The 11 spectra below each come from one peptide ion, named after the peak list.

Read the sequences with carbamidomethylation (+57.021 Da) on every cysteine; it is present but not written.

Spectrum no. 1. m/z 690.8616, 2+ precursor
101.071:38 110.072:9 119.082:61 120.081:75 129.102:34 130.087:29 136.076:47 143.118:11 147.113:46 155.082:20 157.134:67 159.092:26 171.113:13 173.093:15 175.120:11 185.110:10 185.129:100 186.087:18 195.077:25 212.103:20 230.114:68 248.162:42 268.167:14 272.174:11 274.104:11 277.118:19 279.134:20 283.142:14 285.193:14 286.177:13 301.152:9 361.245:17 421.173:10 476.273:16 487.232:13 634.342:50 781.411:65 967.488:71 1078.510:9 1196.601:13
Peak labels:
* 147.11 = y(1)
* 248.16 = y(2)
* 361.25 = y(3)
* 476.27 = y(4)
* 634.34 = y(6)
* 781.41 = y(7)
* 967.49 = y(8)
* 1196.60 = y(10)
* 185.13 = b(2)
* 286.18 = b(3)
* 129.10 = y(1)-H2O
* 130.09 = y(1)-NH3
* 268.17 = b(3)-H2O
* 157.13 = a(2)
* 155.08 = int AT-H2O
* 173.09 = int AT
* 212.10 = int TQ-H2O
* 230.11 = int TQ
* 274.10 = int GTD
* 283.14 = int ATQ-H2O
* 301.15 = int ATQ
* 421.17 = int FGTD
* 487.23 = int ATQW
* 101.07 = imm Q
* 120.08 = imm F
* 159.09 = imm W
Ranking:
  IATQWFGTDITK (high)
Chemical formula: C64H97N15O19 | Protein's organism: Cupriavidus necator

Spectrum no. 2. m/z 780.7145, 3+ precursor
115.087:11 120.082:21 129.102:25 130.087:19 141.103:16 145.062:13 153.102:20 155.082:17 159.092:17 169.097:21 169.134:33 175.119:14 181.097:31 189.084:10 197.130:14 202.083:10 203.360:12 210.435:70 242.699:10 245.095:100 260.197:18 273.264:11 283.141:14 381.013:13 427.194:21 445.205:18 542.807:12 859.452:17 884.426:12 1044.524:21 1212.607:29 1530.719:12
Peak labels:
* 260.20 = y(2)
* 859.45 = y(8)
* 1044.52 = y(10)
* 1212.61 = y(12)
* 145.06 = b(2)
* 202.08 = b(3)
* 445.21 = b(6)
* 884.43 = b(10)
* 129.10 = y(1)-H2O
* 130.09 = y(1)-NH3
* 427.19 = b(6)-H2O
* 283.14 = int PAN
* 159.09 = imm W
Ranking:
  SGGSGVWGPVPM(+15.99)PANAALNDADLK (fairly high)
Chemical formula: C101H158N28O34S | Protein's organism: Cupriavidus necator

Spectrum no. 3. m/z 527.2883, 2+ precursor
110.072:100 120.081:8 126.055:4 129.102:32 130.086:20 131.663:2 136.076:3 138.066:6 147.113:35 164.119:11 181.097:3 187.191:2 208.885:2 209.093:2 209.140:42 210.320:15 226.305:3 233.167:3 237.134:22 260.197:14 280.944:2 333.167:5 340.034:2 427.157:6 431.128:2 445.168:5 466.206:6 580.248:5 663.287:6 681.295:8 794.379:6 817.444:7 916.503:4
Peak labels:
* 147.11 = y(1)
* 260.20 = y(2)
* 817.44 = y(7)
* 916.50 = y(8)
* 237.13 = b(2)
* 466.21 = b(4)
* 580.25 = b(5)
* 681.30 = b(6)
* 794.38 = b(7)
* 129.10 = y(1)-H2O
* 130.09 = y(1)-NH3
* 333.17 = b(3)-H2O
* 663.29 = b(6)-H2O
* 209.14 = a(2)
* 445.17 = int NDNT
* 110.07 = imm H
Ranking:
  HVNDNTILK (high)
Chemical formula: C45H76N14O15 | Protein's organism: Cupriavidus necator

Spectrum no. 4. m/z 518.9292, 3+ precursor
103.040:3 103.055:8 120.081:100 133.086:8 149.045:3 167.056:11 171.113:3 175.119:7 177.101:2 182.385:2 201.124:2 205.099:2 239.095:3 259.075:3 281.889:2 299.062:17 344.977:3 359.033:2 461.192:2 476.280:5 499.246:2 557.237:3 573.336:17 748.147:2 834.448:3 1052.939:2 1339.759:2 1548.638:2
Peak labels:
* 175.12 = y(1)
* 476.28 = y(4)
* 573.34 = y(5)
* 834.45 = y(8)
* 259.08 = b(2)-NH3
* 557.24 = b(5)-NH3
* 177.10 = int FG-CO
* 201.12 = int SL
* 205.10 = int FG
* 120.08 = imm F
Ranking:
  QM(+15.99)ANLFGGFPTSLR (fairly high)
Chemical formula: C69H107N19O20S | Protein's organism: Cupriavidus necator

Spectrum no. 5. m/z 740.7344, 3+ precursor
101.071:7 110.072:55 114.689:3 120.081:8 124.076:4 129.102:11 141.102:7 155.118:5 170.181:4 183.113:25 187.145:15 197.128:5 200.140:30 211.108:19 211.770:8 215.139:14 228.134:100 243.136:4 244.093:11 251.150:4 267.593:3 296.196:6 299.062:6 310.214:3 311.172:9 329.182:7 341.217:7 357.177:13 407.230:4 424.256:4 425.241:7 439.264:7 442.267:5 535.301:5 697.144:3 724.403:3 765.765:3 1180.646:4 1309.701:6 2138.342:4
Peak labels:
* 439.26 = y(4)
* 1180.65 = y(11)
* 1309.70 = y(12)
* 228.13 = b(2)
* 341.22 = b(3)
* 442.27 = b(4)
* 211.11 = b(2)-NH3
* 424.26 = b(4)-H2O
* 425.24 = b(4)-NH3
* 200.14 = a(2)
* 187.15 = int IT-CO
* 197.13 = int IT-H2O
* 215.14 = int IT
* 243.14 = int EL
* 244.09 = int NE
* 251.15 = int HL
* 311.17 = int NIT-H2O
* 329.18 = int NIT
* 357.18 = int LNE
* 101.07 = imm Q
* 110.07 = imm H
Ranking:
  INITLNELEEEKAGVQHLLG (fairly high)
Chemical formula: C97H162N26O33 | Protein's organism: Cupriavidus necator

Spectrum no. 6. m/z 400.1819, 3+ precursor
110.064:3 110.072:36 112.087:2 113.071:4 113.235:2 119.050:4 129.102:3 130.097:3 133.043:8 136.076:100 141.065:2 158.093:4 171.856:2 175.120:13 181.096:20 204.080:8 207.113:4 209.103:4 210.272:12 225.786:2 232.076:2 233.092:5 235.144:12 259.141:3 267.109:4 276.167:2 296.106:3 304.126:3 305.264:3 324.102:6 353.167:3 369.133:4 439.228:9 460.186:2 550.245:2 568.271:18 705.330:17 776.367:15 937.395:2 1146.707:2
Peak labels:
* 175.12 = y(1)
* 276.17 = y(2)
* 439.23 = y(3)
* 568.27 = y(4)
* 705.33 = y(5)
* 353.17 = y(5) 2+
* 776.37 = y(6)
* 158.09 = y(1)-NH3
* 259.14 = y(2)-NH3
* 460.19 = y(7)-NH3 2+
* 235.14 = a(2)
* 204.08 = int CA-CO
* 209.10 = int AH
* 232.08 = int CA
* 267.11 = int HE
* 296.11 = int YC-CO
* 324.10 = int YC
* 369.13 = int CAH
* 110.07 = imm H
* 112.09 = imm R-NH3
* 133.04 = imm C(cam)
* 136.08 = imm Y
Ranking:
  VYCAHEYTR (high)
Chemical formula: C52H75N15O16S

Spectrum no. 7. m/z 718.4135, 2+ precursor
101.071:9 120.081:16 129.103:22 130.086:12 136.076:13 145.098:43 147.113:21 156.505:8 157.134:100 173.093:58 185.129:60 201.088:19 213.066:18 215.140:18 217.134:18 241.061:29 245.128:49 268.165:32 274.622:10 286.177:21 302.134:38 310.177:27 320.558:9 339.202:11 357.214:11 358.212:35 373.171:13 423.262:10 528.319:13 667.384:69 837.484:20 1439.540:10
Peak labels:
* 147.11 = y(1)
* 310.18 = y(2)
* 423.26 = y(3)
* 667.38 = y(5)
* 837.48 = y(7)
* 185.13 = b(2)
* 286.18 = b(3)
* 357.21 = b(4)
* 129.10 = y(1)-H2O
* 130.09 = y(1)-NH3
* 268.17 = b(3)-H2O
* 339.20 = b(4)-H2O
* 157.13 = a(2)
* 145.10 = int TA-CO
* 173.09 = int TA
* 201.09 = int AE
* 215.14 = int IT
* 217.13 = int PF-CO
* 245.13 = int PF
* 302.13 = int TAE
* 358.21 = int IPF
* 120.08 = imm F
* 136.08 = imm Y
Ranking:
  AITAELGIPFIYK (high)
Chemical formula: C70H110N14O18 | Protein's organism: Cupriavidus necator

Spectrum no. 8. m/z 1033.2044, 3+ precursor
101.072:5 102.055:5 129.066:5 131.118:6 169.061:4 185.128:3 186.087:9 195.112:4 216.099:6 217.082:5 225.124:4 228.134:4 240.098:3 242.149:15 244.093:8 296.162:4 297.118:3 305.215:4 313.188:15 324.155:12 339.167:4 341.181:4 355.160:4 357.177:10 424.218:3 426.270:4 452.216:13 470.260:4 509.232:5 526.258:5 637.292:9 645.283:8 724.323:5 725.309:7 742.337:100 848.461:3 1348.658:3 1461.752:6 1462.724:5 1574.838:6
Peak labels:
* 645.28 = y(6)
* 742.34 = y(7)
* 242.15 = b(2)
* 313.19 = b(3)
* 426.27 = b(4)
* 848.46 = b(8)
* 1348.66 = b(14)
* 1461.75 = b(15)
* 1574.84 = b(16)
* 216.10 = y(2)-H2O
* 217.08 = y(2)-NH3
* 724.32 = y(7)-H2O
* 725.31 = y(7)-NH3
* 225.12 = b(2)-NH3
* 296.16 = b(3)-NH3
* 129.07 = int AG
* 185.13 = int AL
* 186.09 = int QG
* 195.11 = int PP
* 228.13 = int LN
* 244.09 = int NE
* 324.16 = int PPE
* 339.17 = int LNE-H2O
* 355.16 = int PEQ
* 357.18 = int LNE
* 452.22 = int PPEQ
* 470.26 = int LLNE
* 509.23 = int PPEQG
* 637.29 = int PPEQGQ
* 101.07 = imm Q
* 102.06 = imm E
Ranking:
  LQALAVDHPGGMTGLLNELLAGALPPEQGQS (fairly high)
Chemical formula: C135H221N37O44S

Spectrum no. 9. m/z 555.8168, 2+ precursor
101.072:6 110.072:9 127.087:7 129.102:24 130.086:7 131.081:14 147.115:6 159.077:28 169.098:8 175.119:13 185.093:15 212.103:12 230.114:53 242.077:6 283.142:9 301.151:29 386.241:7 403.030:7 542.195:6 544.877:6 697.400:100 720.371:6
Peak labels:
* 175.12 = y(1)
* 697.40 = y(7)
* 159.08 = b(2)
* 230.11 = b(3)
* 301.15 = b(4)
* 212.10 = b(3)-H2O
* 283.14 = b(4)-H2O
* 131.08 = a(2)
* 169.10 = int PA
Ranking:
  SAAALPASGPLR (fairly high)
Chemical formula: C48H83N15O15 | Protein's organism: Cupriavidus necator

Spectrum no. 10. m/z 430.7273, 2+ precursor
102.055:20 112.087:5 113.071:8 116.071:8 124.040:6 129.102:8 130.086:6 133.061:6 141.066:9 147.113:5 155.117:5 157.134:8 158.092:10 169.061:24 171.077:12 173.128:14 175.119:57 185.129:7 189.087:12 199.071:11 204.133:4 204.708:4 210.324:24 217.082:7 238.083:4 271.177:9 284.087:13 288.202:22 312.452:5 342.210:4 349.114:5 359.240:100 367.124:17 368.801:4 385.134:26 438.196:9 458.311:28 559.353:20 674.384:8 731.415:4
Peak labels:
* 175.12 = y(1)
* 288.20 = y(2)
* 359.24 = y(3)
* 458.31 = y(4)
* 559.35 = y(5)
* 674.38 = y(6)
* 731.42 = y(7)
* 158.09 = y(1)-NH3
* 271.18 = y(2)-NH3
* 342.21 = y(3)-NH3
* 169.06 = b(2)-H2O
* 284.09 = b(3)-H2O
* 385.13 = b(4)-H2O
* 102.06 = a(1)
* 157.13 = int AL-CO
* 185.13 = int AL
* 189.09 = int DT-CO
* 199.07 = int DT-H2O
* 217.08 = int DT
* 112.09 = imm R-NH3
Ranking:
  EGDTVALR (high)
Chemical formula: C35H61N11O14 | Protein's organism: Cupriavidus necator

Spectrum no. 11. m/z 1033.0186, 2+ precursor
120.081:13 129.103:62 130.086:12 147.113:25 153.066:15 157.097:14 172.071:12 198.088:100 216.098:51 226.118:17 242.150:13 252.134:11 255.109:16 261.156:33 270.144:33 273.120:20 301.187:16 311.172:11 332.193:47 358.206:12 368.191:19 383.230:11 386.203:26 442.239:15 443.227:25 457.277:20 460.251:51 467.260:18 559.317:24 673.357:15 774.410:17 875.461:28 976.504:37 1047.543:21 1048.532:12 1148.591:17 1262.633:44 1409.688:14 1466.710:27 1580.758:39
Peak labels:
* 147.11 = y(1)
* 261.16 = y(2)
* 332.19 = y(3)
* 460.25 = y(4)
* 559.32 = y(5)
* 673.36 = y(6)
* 774.41 = y(7)
* 875.46 = y(8)
* 976.50 = y(9)
* 1047.54 = y(10)
* 1148.59 = y(11)
* 1262.63 = y(12)
* 1466.71 = y(14)
* 1580.76 = y(15)
* 216.10 = b(3)
* 386.20 = b(5)
* 129.10 = y(1)-H2O
* 130.09 = y(1)-NH3
* 442.24 = y(4)-H2O
* 443.23 = y(4)-NH3
* 198.09 = b(3)-H2O
* 311.17 = b(4)-H2O
* 368.19 = b(5)-H2O
* 467.26 = b(6)-H2O
* 358.21 = a(5)
* 157.10 = int GV
* 172.07 = int NG
* 242.15 = int ALG
* 120.08 = imm F
Ranking:
  GSALGVNGFNTATTTNVQANK (high)
Chemical formula: C86H141N27O32 | Protein's organism: Cupriavidus necator

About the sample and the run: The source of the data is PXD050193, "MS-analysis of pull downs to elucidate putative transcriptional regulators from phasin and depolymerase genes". Sample origin: Cupriavidus necator H16. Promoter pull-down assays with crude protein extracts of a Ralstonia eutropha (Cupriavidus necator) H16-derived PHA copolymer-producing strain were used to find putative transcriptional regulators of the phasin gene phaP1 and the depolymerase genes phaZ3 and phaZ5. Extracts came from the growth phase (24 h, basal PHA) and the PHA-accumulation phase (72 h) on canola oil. Protease for the digest: trypsin. The experiment used Q Exactive HF as its mass spectrometer. Note that fragments of known charge are reported as if singly charged.